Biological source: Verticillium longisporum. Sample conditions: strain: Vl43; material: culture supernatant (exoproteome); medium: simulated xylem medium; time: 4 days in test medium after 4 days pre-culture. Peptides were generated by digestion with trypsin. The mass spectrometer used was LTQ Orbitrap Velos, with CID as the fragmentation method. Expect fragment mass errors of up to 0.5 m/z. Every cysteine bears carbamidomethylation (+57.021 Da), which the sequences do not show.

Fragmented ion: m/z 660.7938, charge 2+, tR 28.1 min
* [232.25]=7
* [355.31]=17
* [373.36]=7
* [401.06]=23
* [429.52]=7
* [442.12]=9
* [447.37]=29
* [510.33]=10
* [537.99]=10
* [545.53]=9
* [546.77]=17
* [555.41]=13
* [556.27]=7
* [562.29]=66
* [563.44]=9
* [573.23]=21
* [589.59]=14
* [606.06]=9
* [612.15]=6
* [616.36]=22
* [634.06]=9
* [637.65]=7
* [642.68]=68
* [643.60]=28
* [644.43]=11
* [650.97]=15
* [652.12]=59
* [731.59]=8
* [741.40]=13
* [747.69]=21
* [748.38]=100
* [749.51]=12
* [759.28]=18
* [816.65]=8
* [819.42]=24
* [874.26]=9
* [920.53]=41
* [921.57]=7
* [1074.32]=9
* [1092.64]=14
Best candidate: LDGDTAWDSQGR
Certainty: 99%
Theoretical neutral mass: 1319.5742 Da
Error: -0.9 ppm
Cleavages seen: 7 of 11
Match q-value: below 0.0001
Observed mass: 1319.573 Da
Order not fixed by the main ion series: L1-D2, G3-D4, S9-Q10, G11-R12
Explained peaks:
* [232.25]=7 [y2]
* [355.31]=17 [?]
* [373.36]=7 [a4]
* [401.06]=23 [b4]
* [429.52]=7 [?]
* [442.12]=9 [?]
* [447.37]=29 [y4]
* [510.33]=10 [?]
* [537.99]=10 [y10-H2O++]
* [545.53]=9 [?]
* [546.77]=17 [y10++]
* [555.41]=13 [b6-H2O]
* [556.27]=7 [?]
* [562.29]=66 [y5]
* [563.44]=9 [y5 iso1]
* [573.23]=21 [b6]
* [589.59]=14 [?]
* [606.06]=9 [?]
* [612.15]=6 [?]
* [616.36]=22 [?]
* [634.06]=9 [?]
* [637.65]=7 [?]
* [642.68]=68 [?]
* [643.60]=28 [?]
* [644.43]=11 [?]
* [650.97]=15 [?]
* [652.12]=59 [precursor-H2O++]
* [731.59]=8 [?]
* [741.40]=13 [b7-H2O]
* [747.69]=21 [?]
* [748.38]=100 [y6]
* [749.51]=12 [y6 iso1]
* [759.28]=18 [b7]
* [816.65]=8 [?]
* [819.42]=24 [y7]
* [874.26]=9 [b8]
* [920.53]=41 [y8]
* [921.57]=7 [y8 iso1]
* [1074.32]=9 [?]
* [1092.64]=14 [y10]